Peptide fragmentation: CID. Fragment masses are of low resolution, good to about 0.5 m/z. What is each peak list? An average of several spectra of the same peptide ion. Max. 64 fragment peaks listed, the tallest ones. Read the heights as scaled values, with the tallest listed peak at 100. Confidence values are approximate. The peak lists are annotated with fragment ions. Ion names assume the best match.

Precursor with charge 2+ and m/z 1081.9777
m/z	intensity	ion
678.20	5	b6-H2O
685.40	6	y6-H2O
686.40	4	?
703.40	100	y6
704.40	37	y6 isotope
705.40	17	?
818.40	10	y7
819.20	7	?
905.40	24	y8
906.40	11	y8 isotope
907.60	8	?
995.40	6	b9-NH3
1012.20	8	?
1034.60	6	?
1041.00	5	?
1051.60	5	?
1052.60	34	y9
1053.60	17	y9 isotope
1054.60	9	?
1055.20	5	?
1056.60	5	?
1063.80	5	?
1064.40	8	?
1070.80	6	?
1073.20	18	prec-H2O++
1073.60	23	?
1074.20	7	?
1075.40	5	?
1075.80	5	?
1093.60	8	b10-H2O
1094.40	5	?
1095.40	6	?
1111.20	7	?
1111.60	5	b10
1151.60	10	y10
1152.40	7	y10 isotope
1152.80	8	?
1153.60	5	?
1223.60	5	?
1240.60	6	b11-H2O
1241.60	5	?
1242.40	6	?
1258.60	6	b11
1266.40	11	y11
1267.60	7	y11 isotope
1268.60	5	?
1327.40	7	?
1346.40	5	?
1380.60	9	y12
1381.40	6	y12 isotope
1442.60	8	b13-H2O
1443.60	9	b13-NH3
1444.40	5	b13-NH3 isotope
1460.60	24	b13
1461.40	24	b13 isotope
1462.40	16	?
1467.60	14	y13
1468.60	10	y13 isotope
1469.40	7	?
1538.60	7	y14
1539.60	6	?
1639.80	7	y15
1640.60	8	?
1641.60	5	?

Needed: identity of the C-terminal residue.
Arginine, written R.

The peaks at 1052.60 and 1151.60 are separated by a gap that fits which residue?
The gap equals 99.00 and corresponds to valine (V), which has a residue mass of 99.07.

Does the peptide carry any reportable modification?
Yes. What should be reported: carbamidomethylation on C2 and carbamidomethylation on C15.

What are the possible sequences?
YC[Carbamidomethyl]SLTASNDVFSDPC[Carbamidomethyl]LGTR (99%)

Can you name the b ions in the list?
b10, b11 and b13.

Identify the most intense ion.
The ion at m/z 703.40 is y6, corresponding to the last 6 residues (PCLGTR), charge 1+.

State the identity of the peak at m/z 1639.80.
m/z 1639.80 is assigned as y15, that is, the last 15 residues (TASNDVFSDPCLGTR), charge 1+.